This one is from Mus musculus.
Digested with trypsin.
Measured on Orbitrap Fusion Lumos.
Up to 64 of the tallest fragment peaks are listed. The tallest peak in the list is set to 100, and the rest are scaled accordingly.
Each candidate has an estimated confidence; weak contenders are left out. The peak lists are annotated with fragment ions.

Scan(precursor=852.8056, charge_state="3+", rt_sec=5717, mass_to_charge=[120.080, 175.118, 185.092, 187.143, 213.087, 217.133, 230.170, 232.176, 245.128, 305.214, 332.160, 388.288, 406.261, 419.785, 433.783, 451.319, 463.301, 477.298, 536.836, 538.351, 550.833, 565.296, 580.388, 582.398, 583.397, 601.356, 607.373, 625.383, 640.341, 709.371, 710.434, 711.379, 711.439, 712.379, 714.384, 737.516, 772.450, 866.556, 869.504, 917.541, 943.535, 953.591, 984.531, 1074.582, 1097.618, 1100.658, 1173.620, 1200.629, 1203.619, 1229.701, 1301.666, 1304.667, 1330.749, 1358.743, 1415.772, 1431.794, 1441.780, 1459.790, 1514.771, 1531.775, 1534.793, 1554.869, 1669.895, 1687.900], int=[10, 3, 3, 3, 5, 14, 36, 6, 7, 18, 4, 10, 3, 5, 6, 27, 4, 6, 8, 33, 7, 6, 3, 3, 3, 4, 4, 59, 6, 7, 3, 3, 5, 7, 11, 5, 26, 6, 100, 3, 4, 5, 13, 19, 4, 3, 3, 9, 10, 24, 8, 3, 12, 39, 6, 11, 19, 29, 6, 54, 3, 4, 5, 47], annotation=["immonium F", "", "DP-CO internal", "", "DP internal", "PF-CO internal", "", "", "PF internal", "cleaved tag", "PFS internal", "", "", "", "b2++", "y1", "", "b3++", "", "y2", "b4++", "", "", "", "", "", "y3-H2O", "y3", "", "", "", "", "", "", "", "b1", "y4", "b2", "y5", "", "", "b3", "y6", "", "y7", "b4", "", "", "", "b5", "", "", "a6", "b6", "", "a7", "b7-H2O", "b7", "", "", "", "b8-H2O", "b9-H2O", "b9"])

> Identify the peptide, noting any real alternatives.
1) (+304.21)-K(+304.21)ESFEETLDPFSSK(+304.21)	99%

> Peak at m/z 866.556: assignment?
m/z 866.556, ion b2, the first 2 residues (KE), charge 1+.

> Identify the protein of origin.
Coagulation factor XIII A chain (F13a1, Q8BH61), residues 571 to 584.

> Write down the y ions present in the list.
y1, y2, y3, y4, y5, y6 and y7.